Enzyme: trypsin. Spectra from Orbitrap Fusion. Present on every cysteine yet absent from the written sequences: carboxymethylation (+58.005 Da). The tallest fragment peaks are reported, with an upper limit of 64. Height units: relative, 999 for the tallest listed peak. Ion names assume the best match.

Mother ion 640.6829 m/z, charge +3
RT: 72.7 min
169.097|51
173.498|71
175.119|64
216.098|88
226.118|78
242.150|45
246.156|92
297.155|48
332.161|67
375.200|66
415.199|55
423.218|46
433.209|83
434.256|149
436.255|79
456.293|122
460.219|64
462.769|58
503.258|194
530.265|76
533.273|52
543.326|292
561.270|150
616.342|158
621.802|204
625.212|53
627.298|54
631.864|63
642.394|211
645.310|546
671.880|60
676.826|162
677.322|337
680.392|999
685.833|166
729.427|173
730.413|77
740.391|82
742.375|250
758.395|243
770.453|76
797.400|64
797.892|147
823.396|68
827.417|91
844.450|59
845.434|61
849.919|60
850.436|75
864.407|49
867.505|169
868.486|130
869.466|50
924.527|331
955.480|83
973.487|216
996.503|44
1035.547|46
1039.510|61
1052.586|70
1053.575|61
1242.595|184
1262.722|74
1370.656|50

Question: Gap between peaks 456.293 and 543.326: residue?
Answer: The distance between the peaks is 87.033, which fits the residue mass of serine (S), 87.032.

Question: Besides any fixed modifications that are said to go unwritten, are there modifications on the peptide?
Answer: Negative.

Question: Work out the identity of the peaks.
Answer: y1 175.119; y2 246.156; y4 456.293; y5 543.326; y6 642.394; y7 770.453; y8 867.505; y8 2+ 434.256; y9 924.527; y9 2+ 462.769; y10 1052.586; y12 1262.722; y12 2+ 631.864; y13 2+ 680.392; b3 226.118; b4 297.155; b5 460.219; b6 561.270; y13-NH3 2+ 671.880; a6 533.273; internal AP 169.097; internal LQ 242.150; internal PAY 332.161; internal PAYT 433.209; internal PPLQ 436.255; internal PAYTP 530.265

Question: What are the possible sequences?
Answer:
  GAPAYTPPLQGPQVSPLAR (99%)

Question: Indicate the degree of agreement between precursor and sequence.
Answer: We calculate m/z 640.6828, so the error is +0.2 ppm.

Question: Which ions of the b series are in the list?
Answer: b3, b4, b5 and b6.